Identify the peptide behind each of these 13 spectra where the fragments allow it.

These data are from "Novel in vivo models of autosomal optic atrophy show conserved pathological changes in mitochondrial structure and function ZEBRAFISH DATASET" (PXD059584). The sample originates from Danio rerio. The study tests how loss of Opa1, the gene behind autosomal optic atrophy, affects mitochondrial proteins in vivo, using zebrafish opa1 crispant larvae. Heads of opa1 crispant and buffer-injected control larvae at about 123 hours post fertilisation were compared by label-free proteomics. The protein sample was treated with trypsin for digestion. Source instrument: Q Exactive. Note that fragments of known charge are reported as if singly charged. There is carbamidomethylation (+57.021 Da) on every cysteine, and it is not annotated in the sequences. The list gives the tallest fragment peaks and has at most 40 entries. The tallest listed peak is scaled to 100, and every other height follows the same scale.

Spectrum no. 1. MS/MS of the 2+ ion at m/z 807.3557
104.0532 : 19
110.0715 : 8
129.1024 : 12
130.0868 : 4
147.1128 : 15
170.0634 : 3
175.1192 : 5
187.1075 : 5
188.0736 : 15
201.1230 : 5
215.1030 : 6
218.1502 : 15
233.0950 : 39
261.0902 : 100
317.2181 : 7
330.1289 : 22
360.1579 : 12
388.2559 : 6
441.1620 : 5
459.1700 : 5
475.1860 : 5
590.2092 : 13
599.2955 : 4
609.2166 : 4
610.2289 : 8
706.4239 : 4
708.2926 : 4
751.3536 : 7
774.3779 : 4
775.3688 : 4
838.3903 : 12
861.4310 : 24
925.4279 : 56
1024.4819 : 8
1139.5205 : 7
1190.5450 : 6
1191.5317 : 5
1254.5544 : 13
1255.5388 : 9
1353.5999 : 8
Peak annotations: M immonium = 104.0532, y1-H2O = 129.1024, y1-NH3 = 130.0868, y1 = 147.1128, internal VS = 187.1075, y2-NH3 = 201.1230, internal VD = 215.1030, y2 = 218.1502, a2 = 233.0950, b2 = 261.0902, y3 = 317.2181, internal VDD = 330.1289, b3 = 360.1579, y4 = 388.2559, internal EVDD = 459.1700, b4 = 475.1860, b5 = 590.2092, y7 = 751.3536, y8 = 838.3903, y9-CH4SO = 861.4310, y9 = 925.4279, y10 = 1024.4819, y11 = 1139.5205, y12-CH4SO = 1190.5450, y12 = 1254.5544, y13 = 1353.5999
ID: MEVDDVSSSM(+15.99)EAVAK
ID confidence: 99%
Alternative assignments: -
Modifications: oxidation on M10 | Source protein: Myosin heavy chain, fast skeletal muscle (myhb, F1QVX3)

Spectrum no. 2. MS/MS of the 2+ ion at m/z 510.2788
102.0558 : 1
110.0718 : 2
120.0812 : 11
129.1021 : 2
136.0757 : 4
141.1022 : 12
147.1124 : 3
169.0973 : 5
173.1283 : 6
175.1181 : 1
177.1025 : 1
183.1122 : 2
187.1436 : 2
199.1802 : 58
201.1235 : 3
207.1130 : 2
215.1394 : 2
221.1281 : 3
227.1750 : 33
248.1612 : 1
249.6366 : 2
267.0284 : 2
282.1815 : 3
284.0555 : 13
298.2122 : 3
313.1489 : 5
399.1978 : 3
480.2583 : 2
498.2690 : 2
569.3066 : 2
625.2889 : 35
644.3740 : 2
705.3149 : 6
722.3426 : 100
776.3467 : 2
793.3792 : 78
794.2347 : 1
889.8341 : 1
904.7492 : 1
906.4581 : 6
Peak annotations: E immonium = 102.0558, y1-H2O = 129.1021, y1 = 147.1124, a2 = 199.1802, b2 = 227.1750, b3 = 298.2122, y6-NH3 = 705.3149, y6 = 722.3426, y7-NH3 = 776.3467, y7 = 793.3792, y8 = 906.4581
ID: IIAM(+15.99)NEKGK
ID confidence: 55%
Alternative assignments: anything else [45%]

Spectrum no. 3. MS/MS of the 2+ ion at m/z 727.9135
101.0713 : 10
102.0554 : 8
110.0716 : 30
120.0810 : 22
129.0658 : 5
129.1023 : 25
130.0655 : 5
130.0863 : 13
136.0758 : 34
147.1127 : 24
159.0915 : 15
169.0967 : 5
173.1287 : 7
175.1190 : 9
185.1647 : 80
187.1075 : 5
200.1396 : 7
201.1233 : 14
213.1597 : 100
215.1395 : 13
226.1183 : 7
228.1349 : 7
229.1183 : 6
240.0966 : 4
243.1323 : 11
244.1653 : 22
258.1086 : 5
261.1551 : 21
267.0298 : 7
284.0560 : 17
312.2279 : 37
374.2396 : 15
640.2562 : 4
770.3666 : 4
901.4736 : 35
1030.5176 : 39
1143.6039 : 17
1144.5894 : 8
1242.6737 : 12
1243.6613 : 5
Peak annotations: E immonium = 102.0554, y1-H2O = 129.1023, y1-NH3 = 130.0863, y1 = 147.1127, a2 = 185.1647, internal NI-CO = 200.1396, b2 = 213.1597, internal LE-CO = 215.1395, internal NI = 228.1349, internal LE = 243.1323, y2 = 261.1551, b3 = 312.2279, y3 = 374.2396, y8 = 901.4736, y9 = 1030.5176, y10 = 1143.6039, y11 = 1242.6737
ID: LVVLEGNENIINK
ID confidence: 99%
Alternative assignments: -
Modifications: none | Source protein: Chondroitin sulfate proteoglycan 4 isoform X1 (cspg4, A0AC58IX25)

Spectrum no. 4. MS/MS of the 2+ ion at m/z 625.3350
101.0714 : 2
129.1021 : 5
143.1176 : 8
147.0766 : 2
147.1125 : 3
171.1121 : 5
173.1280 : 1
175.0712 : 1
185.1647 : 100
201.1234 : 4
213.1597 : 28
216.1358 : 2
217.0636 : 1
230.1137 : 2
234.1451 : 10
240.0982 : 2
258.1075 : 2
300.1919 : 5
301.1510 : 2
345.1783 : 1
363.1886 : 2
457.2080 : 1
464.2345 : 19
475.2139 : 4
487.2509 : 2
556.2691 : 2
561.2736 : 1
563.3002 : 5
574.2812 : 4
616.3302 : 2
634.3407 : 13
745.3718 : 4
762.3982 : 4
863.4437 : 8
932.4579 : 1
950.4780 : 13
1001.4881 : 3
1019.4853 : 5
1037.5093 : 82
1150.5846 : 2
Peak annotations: Q immonium = 101.0714, y1-H2O = 129.1021, internal AV-CO = 143.1176, internal SS-CO = 147.0766, y1 = 147.1125, internal AV = 171.1121, internal IS-CO = 173.1280, internal SS = 175.0712, a2 = 185.1647, internal IS = 201.1234, b2 = 213.1597, y2-H2O = 216.1358, internal TQ = 230.1137, y2 = 234.1451, b3 = 300.1919, internal TQA = 301.1510, y3-H2O = 345.1783, y3 = 363.1886, y4 = 464.2345, y5 = 563.3002, b6 = 616.3302, y6 = 634.3407, y7-NH3 = 745.3718, y7 = 762.3982, y8 = 863.4437, y9 = 950.4780, y10 = 1037.5093, y11 = 1150.5846
ID: VISSTQAVTESK
ID confidence: 99%
Alternative assignments: -
Modifications: none | Source protein: Keratin 91 (krt91, Q6DHB6)

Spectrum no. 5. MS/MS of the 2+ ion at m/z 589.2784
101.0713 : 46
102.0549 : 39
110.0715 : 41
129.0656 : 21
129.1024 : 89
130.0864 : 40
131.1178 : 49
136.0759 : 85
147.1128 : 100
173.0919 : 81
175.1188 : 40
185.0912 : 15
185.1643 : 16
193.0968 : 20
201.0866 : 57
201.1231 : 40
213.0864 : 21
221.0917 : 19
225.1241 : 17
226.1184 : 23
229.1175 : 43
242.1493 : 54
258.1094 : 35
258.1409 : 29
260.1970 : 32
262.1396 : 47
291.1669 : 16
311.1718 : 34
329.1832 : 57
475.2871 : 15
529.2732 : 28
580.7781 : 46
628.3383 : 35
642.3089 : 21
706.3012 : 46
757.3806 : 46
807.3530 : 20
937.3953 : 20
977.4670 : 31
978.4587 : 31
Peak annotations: E immonium = 102.0549, H immonium = 110.0715, y1-H2O = 129.1024, y1-NH3 = 130.0864, Y immonium = 136.0759, y1 = 147.1128, a2 = 173.0919, b2 = 201.0866, b3 = 258.1094, y3 = 291.1669, y5 = 529.2732, y6 = 628.3383, y7 = 757.3806, y9 = 977.4670
ID: AEGYEVTHSGK
ID confidence: 99%
Alternative assignments: -
Modifications: none | Source protein: Serine/threonine-protein phosphatase (ppp5c, F6NMN3)

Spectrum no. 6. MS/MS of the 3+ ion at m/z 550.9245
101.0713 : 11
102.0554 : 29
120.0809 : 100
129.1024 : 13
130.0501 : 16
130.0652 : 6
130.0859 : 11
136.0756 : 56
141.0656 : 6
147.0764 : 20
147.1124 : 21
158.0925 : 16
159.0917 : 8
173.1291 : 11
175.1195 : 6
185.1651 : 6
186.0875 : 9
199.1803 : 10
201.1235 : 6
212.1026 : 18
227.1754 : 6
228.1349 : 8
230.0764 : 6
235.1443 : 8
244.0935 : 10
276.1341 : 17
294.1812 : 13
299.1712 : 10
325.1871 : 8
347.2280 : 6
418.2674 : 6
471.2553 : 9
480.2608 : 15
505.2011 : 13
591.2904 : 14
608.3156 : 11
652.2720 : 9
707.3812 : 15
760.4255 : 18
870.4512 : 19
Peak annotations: Q immonium = 101.0713, E immonium = 102.0554, F immonium = 120.0809, y1-H2O = 129.1024, y1-NH3 = 130.0859, Y immonium = 136.0756, y1 = 147.1124, W immonium = 159.0917, internal VQ = 228.1349, internal DN = 230.0764, internal QD = 244.0935, b2 = 276.1341, y2 = 294.1812, y3 = 480.2608, b4 = 505.2011, y4-NH3 = 591.2904, y4 = 608.3156, b5 = 652.2720, y5 = 707.3812, y6 = 870.4512
ID: FQDNFEYVQWFK
ID confidence: 99%
Alternative assignments: -
Modifications: none | Source protein: Microtubule-associated protein RP/EB family member 1 (mapre1b, A0A8M2B926)

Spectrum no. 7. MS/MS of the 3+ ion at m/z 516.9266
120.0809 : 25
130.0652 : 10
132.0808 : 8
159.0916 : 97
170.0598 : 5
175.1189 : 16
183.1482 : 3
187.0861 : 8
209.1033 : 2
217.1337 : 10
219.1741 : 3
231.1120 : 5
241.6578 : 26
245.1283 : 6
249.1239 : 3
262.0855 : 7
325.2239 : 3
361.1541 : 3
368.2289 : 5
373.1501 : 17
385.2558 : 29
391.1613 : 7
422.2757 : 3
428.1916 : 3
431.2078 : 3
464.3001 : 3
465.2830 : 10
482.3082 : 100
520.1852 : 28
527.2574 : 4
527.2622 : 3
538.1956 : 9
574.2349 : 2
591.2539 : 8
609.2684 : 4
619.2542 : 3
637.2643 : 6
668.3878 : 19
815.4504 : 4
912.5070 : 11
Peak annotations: F immonium = 120.0809, W immonium = 159.0916, y1 = 175.1189, internal PF-CO = 217.1337, y4²⁺ = 241.6578, internal PF = 245.1283, a2 = 249.1239, internal NM(+15.99) = 262.0855, internal NM(+15.99)V = 361.1541, y3-NH3 = 368.2289, b3-H2O = 373.1501, y3 = 385.2558, b3 = 391.1613, internal PFW = 431.2078, y4-H2O = 464.3001, y4-NH3 = 465.2830, y4 = 482.3082, b4-H2O = 520.1852, b4 = 538.1956, a5 = 609.2684, b5-H2O = 619.2542, b5 = 637.2643, y5 = 668.3878, y6 = 815.4504, y7 = 912.5070
ID: EFNM(+15.99)VPFWPPIR
ID confidence: 99%
Alternative assignments: -
Modifications: oxidation on M4 | Source protein: 5,6-dihydroxyindole-2-carboxylic acid oxidase (tyrp1b, Q6DGE4)

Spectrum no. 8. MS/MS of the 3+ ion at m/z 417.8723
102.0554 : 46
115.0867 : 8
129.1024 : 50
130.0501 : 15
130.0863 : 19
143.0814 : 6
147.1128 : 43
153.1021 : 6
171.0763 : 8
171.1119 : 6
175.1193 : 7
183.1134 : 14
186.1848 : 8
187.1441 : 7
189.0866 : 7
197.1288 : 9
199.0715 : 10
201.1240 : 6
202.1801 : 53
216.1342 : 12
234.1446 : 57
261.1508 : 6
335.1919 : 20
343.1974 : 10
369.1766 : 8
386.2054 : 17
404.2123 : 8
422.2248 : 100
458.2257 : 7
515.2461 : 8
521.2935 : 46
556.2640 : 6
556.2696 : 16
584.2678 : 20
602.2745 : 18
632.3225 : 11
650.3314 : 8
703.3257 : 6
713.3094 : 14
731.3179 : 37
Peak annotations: E immonium = 102.0554, y1-H2O = 129.1024, y1-NH3 = 130.0863, y1 = 147.1128, internal ST-H2O = 171.0763, internal ST = 189.0866, y2-H2O = 216.1342, y2 = 234.1446, y5²⁺ = 261.1508, y3 = 335.1919, b3 = 343.1974, y4-H2O = 404.2123, y4 = 422.2248, b4 = 458.2257, b5 = 515.2461, y5 = 521.2935, b6-H2O = 584.2678, b6 = 602.2745, y6-H2O = 632.3225, y6 = 650.3314, a7 = 703.3257, b7-H2O = 713.3094, b7 = 731.3179
ID: KVDDGSEVSTSK
ID confidence: 99%
Alternative assignments: -
Modifications: none

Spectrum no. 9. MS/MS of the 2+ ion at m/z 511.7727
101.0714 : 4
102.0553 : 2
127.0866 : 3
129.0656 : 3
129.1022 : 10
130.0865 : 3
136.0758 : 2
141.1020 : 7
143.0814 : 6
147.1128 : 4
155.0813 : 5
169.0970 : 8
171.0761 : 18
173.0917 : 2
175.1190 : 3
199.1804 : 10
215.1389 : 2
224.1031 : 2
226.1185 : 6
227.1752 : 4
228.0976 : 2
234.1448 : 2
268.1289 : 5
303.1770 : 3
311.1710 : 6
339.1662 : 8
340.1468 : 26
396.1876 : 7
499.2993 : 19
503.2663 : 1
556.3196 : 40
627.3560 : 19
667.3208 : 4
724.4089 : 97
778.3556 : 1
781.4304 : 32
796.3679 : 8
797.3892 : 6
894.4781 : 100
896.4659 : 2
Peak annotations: E immonium = 102.0553, y1-H2O = 129.1022, y1-NH3 = 130.0865, y1 = 147.1128, a2 = 199.1804, b2 = 227.1752, y2 = 234.1448, y7 = 667.3208, y8-H2O = 778.3556, y8 = 796.3679
ID: LLEASSTSSK
ID confidence: 90%
Alternative assignments: -
Modifications: none | Source protein: Plectin isoform X1 (plecb, A0A8M9PDC8)

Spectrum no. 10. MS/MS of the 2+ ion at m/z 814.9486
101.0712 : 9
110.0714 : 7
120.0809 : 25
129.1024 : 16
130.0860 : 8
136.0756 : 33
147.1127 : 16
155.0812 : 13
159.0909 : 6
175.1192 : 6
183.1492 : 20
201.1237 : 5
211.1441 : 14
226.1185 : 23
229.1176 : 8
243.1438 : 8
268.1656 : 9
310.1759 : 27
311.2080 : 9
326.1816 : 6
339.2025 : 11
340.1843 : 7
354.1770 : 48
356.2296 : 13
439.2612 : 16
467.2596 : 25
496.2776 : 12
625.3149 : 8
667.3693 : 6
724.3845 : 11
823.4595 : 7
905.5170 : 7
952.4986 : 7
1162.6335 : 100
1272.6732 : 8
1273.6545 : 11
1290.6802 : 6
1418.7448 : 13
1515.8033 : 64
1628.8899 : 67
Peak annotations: Q immonium = 101.0712, y1-H2O = 129.1024, y1-NH3 = 130.0860, Y immonium = 136.0756, y1 = 147.1127, internal PG = 155.0812, a2 = 183.1492, internal EV-CO = 201.1237, b2 = 211.1441, internal QP = 226.1185, internal EV = 229.1176, b3 = 268.1656, y2 = 310.1759, a4 = 311.2080, b4 = 339.2025, internal PLE = 340.1843, internal PGAQ = 354.1770, b5 = 467.2596, y4 = 496.2776, y5 = 625.3149, internal PLEVVE = 667.3693, y6 = 724.3845, y7 = 823.4595, b9 = 905.5170, y8 = 952.4986, y10 = 1162.6335, y11-H2O = 1272.6732, y11-NH3 = 1273.6545, y11 = 1290.6802, y13 = 1418.7448, y14 = 1515.8033, prec = 1628.8899
ID: LPGAQPLEVVESVYK
ID confidence: 99%
Alternative assignments: -
Modifications: none | Source protein: E1 ubiquitin-activating enzyme (uba1, A0A8M2B975)

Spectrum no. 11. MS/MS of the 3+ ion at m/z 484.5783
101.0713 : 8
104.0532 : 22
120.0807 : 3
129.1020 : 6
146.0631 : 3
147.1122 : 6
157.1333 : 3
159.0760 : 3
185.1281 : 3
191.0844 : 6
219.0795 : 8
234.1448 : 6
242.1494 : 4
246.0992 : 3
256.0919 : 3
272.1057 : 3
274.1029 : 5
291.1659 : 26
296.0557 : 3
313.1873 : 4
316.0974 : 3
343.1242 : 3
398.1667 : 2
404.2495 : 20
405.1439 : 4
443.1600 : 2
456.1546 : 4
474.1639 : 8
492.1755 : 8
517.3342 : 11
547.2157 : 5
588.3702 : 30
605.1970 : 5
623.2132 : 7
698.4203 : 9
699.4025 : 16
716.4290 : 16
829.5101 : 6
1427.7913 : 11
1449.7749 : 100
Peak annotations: Q immonium = 101.0713, M immonium = 104.0532, y1-H2O = 129.1020, y1 = 147.1122, internal AL-CO = 157.1333, internal SA = 159.0760, internal AL = 185.1281, a2 = 191.0844, b2 = 219.0795, y2 = 234.1448, internal LQ = 242.1494, internal SAD-H2O = 256.0919, b3-H2O = 272.1057, internal SAD = 274.1029, y3 = 291.1659, internal LQA = 313.1873, y4 = 404.2495, b4 = 405.1439, b5-H2O = 474.1639, b5 = 492.1755, y5 = 517.3342, y6 = 588.3702, b6 = 623.2132, y7-H2O = 698.4203, y7-NH3 = 699.4025, y7 = 716.4290, y8 = 829.5101
ID: MSADSMLQALLGSK
ID confidence: 99%
Alternative assignments: -
Modifications: none | Source protein: Troponin I type 2B (skeletal, fast), Tandem duplicate 2 (tnni2b.2, Q6DHP2)

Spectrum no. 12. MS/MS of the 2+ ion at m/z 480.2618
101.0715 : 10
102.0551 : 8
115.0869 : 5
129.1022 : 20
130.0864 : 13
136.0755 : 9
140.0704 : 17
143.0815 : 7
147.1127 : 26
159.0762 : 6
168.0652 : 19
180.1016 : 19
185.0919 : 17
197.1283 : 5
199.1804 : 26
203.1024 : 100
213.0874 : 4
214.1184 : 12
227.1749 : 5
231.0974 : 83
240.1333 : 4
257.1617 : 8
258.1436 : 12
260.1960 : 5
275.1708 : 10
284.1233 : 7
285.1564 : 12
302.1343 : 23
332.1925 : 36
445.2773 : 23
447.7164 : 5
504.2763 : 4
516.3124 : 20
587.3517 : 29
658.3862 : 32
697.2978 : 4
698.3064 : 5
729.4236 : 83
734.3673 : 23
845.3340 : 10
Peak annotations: Q immonium = 101.0715, E immonium = 102.0551, internal AA-CO = 115.0869, y1-H2O = 129.1022, y1-NH3 = 130.0864, internal AA = 143.0815, y1 = 147.1127, a2 = 203.1024, b2-H2O = 213.0874, internal AAA = 214.1184, b2 = 231.0974, y2-H2O = 257.1617, y2-NH3 = 258.1436, y2 = 275.1708, b3-H2O = 284.1233, internal AAAA = 285.1564, b3 = 302.1343, y3 = 332.1925, y4 = 445.2773, y5 = 516.3124, y6 = 587.3517, y7 = 658.3862, y8 = 729.4236
ID: TEAAAAIGQK
ID confidence: 99%
Alternative assignments: -
Modifications: none | Source protein: Apoptosis inhibitor 5 (api5, R4GDP5)

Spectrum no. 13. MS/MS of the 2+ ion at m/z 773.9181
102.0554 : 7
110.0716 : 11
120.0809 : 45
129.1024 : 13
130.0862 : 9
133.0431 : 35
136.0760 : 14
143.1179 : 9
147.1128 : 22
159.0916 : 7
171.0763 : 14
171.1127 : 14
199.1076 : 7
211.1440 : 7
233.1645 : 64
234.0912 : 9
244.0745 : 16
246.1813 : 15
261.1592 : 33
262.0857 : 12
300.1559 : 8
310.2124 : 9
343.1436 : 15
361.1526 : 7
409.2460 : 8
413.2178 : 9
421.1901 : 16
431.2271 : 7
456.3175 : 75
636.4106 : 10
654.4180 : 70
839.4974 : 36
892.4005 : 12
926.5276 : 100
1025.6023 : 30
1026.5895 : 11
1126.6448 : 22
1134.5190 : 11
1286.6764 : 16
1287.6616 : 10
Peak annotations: F immonium = 120.0809, y1-H2O = 129.1024, y1-NH3 = 130.0862, C(cam) immonium = 133.0431, y1 = 147.1128, internal PT-CO = 171.1127, internal PT = 199.1076, internal PI = 211.1440, a2 = 233.1645, internal CT-CO = 234.0912, internal CT-H2O = 244.0745, y2 = 246.1813, b2 = 261.1592, internal CT = 262.0857, internal PIV = 310.2124, internal CTV-H2O = 343.1436, internal CTV = 361.1526, internal PTPI = 409.2460, b3 = 421.1901, y4 = 456.3175, y6-H2O = 636.4106, y6 = 654.4180, y8 = 839.4974, y9 = 926.5276, y10 = 1025.6023, y11 = 1126.6448, y12 = 1286.6764
ID: LFCTVSGQPTPIVK
ID confidence: 99%
Alternative assignments: -
Modifications: only the fixed ones | Source protein: Myomesin 2a (myom2a, E7EYE1)